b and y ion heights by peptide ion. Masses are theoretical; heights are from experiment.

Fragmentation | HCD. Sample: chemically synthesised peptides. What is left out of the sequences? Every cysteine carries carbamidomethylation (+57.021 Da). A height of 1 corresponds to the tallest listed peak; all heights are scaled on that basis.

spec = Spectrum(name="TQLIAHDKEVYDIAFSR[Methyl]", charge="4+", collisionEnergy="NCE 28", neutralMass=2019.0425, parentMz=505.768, data={494.272: (1.00, "y4"), 423.235: (0.83, "y3"), 707.354: (0.41, "b12 2+"), 230.114: (0.33, "b2"), 276.167: (0.24, "y2"), 343.198: (0.13, "b3"), 607.356: (0.13, "y5"), 722.383: (0.11, "y6"), 189.135: (0.08, "y1"), 568.309: (0.08, "b10 2+"), 471.905: (0.07, "b12 3+"), 518.775: (0.05, "b9 2+"), 649.841: (0.05, "b11 2+"), 212.121: (0.04, "y3 2+"), 247.640: (0.04, "y4 2+"), 597.653: (0.04, "y15 3+"), 456.282: (0.03, "b4"), 522.263: (0.03, "y13 3+"), 763.896: (0.03, "b13 2+"), 782.891: (0.03, "y13 2+"), 885.446: (0.03, "y7"), 907.500: (0.03, "b8"), 454.253: (0.02, "b8 2+"), 747.373: (0.02, "y12 2+"), 779.405: (0.02, "b7"), 1036.542: (0.02, "b9"), 1135.611: (0.02, "b10"), 664.378: (0.01, "b6"), 1298.674: (0.01, "b11")})

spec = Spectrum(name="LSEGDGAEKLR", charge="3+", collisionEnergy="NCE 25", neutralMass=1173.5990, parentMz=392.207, data={531.265: (1.00, "y10 2+"), 487.749: (0.35, "y9 2+"), 423.227: (0.27, "y8 2+"), 845.448: (0.12, "y8"), 337.203: (0.11, "y6 2+"), 201.123: (0.08, "b2"), 673.399: (0.08, "y6"), 545.341: (0.06, "y4"), 416.298: (0.05, "y3"), 394.717: (0.04, "y7 2+"), 175.119: (0.03, "y1"), 288.203: (0.03, "y2"), 616.378: (0.02, "y5"), 788.426: (0.02, "y7")})

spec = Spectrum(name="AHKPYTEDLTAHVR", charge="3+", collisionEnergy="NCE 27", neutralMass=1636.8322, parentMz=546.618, data={651.328: (1.00, "y11 2+"), 209.103: (0.81, "b2"), 715.375: (0.79, "y12 2+"), 583.331: (0.51, "y5"), 471.719: (0.33, "b8 2+"), 482.283: (0.32, "y4"), 811.442: (0.19, "y7"), 337.198: (0.17, "b3"), 348.711: (0.15, "y6 2+"), 696.415: (0.15, "y6"), 411.246: (0.14, "y3"), 528.261: (0.14, "b9 2+"), 827.405: (0.13, "b7"), 292.169: (0.11, "y5 2+"), 942.432: (0.10, "b8"), 940.485: (0.09, "y8"), 1041.532: (0.09, "y9"), 406.225: (0.08, "y7 2+"), 578.785: (0.08, "b10 2+"), 414.206: (0.07, "b7 2+"), 175.119: (0.06, "y1"), 602.801: (0.05, "y10 2+"), 1204.596: (0.04, "y10"), 682.833: (0.03, "b12 2+"), 206.127: (0.02, "y3 2+"), 274.187: (0.02, "y2"), 470.746: (0.02, "y8 2+"), 521.270: (0.02, "y9 2+"), 241.645: (0.01, "y4 2+")})

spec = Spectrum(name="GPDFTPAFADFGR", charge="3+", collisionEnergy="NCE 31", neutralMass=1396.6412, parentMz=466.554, data={379.209: (1.00, "y3"), 494.236: (0.98, "y4"), 565.273: (0.98, "y5"), 712.341: (0.40, "y6"), 783.378: (0.21, "y7"), 232.140: (0.18, "y2"), 270.108: (0.15, "b3"), 175.119: (0.14, "y1"), 686.314: (0.10, "b7"), 155.081: (0.07, "b2"), 417.177: (0.04, "b4"), 615.277: (0.04, "b6"), 880.431: (0.03, "y8"), 190.108: (0.02, "y3 2+"), 440.719: (0.02, "y8 2+")})

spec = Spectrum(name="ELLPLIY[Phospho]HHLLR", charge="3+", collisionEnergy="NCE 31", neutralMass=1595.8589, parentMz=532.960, data={621.331: (1.00, "y9 2+"), 572.805: (0.35, "y8 2+"), 516.263: (0.33, "y7 2+"), 243.134: (0.27, "b2"), 918.435: (0.16, "y6"), 1031.519: (0.16, "y7"), 677.873: (0.15, "y10 2+"), 175.119: (0.13, "y1"), 675.405: (0.12, "y5"), 459.721: (0.10, "y6 2+"), 538.346: (0.10, "y4"), 401.287: (0.08, "y3"), 288.203: (0.03, "y2")})

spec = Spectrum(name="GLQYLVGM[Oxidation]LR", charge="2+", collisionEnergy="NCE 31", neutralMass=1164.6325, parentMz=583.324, data={591.328: (1.00, "y5"), 492.260: (0.99, "y4"), 867.476: (0.83, "y7"), 704.412: (0.76, "y6"), 299.171: (0.59, "b3"), 171.113: (0.33, "b2"), 462.235: (0.22, "b4"), 995.534: (0.14, "y8"), 175.119: (0.12, "y1"), 575.319: (0.12, "b5"), 288.203: (0.08, "y2"), 434.241: (0.08, "y7 2+"), 435.238: (0.08, "y3"), 674.387: (0.04, "b6"), 352.710: (0.02, "y6 2+")})

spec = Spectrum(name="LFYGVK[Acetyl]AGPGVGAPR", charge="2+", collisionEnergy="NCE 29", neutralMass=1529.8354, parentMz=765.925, data={710.394: (1.00, "y8"), 781.432: (0.93, "y9"), 951.537: (0.80, "y10"), 1107.627: (0.45, "y12"), 653.373: (0.34, "y7"), 261.160: (0.33, "b2"), 400.230: (0.25, "y4"), 635.849: (0.19, "y13 2+"), 1270.690: (0.19, "y13"), 272.172: (0.16, "y2"), 1050.605: (0.13, "y11"), 481.245: (0.12, "b4"), 476.272: (0.11, "y10 2+"), 580.313: (0.06, "b5"), 750.419: (0.06, "b6"), 424.223: (0.04, "b3"), 525.806: (0.04, "y11 2+"), 821.456: (0.04, "b7"), 343.209: (0.03, "y3"), 499.299: (0.03, "y5"), 175.119: (0.02, "y1"), 554.317: (0.02, "y12 2+"), 556.320: (0.02, "y6"), 709.383: (0.02, "y14 2+"), 878.477: (0.02, "b8"), 1131.620: (0.01, "b11")})

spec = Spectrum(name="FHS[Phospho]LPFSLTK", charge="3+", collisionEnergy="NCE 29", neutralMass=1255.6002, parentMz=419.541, data={448.277: (1.00, "y4"), 248.160: (0.66, "y2"), 595.345: (0.47, "y5"), 285.135: (0.33, "b2"), 147.113: (0.32, "y1"), 692.398: (0.25, "y6"), 452.133: (0.21, "b3"), 565.217: (0.20, "b4"), 361.245: (0.16, "y3"), 346.703: (0.15, "y6 2+"), 662.270: (0.10, "b5")})

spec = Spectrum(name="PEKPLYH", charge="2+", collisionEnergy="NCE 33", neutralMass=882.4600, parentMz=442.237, data={156.077: (1.00, "y1"), 319.140: (0.35, "y2"), 529.277: (0.34, "y4"), 227.103: (0.19, "b2"), 657.372: (0.15, "y5"), 786.414: (0.11, "y6"), 355.198: (0.08, "b3"), 432.224: (0.04, "y3"), 728.398: (0.04, "b6"), 329.190: (0.03, "y5 2+"), 565.334: (0.02, "b5"), 452.250: (0.01, "b4")})

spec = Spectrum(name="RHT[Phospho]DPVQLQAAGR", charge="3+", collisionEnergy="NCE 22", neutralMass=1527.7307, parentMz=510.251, data={457.698: (1.00, "b7 2+"), 615.357: (0.57, "y6"), 502.273: (0.56, "y5"), 514.240: (0.42, "b8 2+"), 743.416: (0.42, "y7"), 374.215: (0.39, "y4"), 393.668: (0.31, "b6 2+"), 578.269: (0.28, "b9 2+"), 786.329: (0.27, "b6"), 590.208: (0.18, "b4"), 470.272: (0.15, "y9 2+"), 303.178: (0.14, "y3"), 372.212: (0.13, "y7 2+"), 914.388: (0.13, "b7"), 613.788: (0.11, "b10 2+"), 308.182: (0.10, "y6 2+"), 295.608: (0.08, "b4 2+"), 344.134: (0.07, "b5 2+"), 232.140: (0.06, "y2"), 251.640: (0.04, "y5 2+"), 294.167: (0.04, "b2"), 527.786: (0.04, "y10 2+"), 1027.472: (0.04, "b8"), 475.181: (0.03, "b3"), 649.306: (0.03, "b11 2+"), 687.261: (0.03, "b5"), 175.119: (0.01, "y1"), 842.484: (0.01, "y8"), 939.537: (0.01, "y9")})